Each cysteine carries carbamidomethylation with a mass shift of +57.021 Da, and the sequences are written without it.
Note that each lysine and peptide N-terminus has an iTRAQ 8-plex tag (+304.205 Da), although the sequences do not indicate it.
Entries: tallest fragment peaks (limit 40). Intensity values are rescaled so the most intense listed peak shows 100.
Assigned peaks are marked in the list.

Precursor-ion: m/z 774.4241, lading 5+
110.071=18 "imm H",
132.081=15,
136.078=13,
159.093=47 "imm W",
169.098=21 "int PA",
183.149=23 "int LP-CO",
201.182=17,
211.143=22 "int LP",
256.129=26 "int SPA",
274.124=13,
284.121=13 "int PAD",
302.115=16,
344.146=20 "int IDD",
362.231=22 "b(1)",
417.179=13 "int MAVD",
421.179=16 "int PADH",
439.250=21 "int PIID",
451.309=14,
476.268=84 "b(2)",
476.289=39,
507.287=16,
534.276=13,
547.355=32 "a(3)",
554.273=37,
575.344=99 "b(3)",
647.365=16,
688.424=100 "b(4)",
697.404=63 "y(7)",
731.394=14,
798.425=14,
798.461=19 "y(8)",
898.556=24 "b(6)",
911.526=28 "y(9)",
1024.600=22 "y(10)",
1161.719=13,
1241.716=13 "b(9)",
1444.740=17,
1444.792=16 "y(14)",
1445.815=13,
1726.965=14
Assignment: GNVLPIIDDIMAVDWVSPALPADHLLTPPGSAIR
P(correct): 0.90

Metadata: The material is from Arachis hypogaea. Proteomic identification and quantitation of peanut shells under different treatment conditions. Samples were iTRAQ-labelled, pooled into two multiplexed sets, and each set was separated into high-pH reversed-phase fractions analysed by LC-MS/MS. Experimental condition: run type: fraction series; material: shell; extract: high-pH reversed-phase peptide fraction; itraq channels: mixed treatment conditions. enzyme=trypsin. Mass spectrometer used: TripleTOF 5600.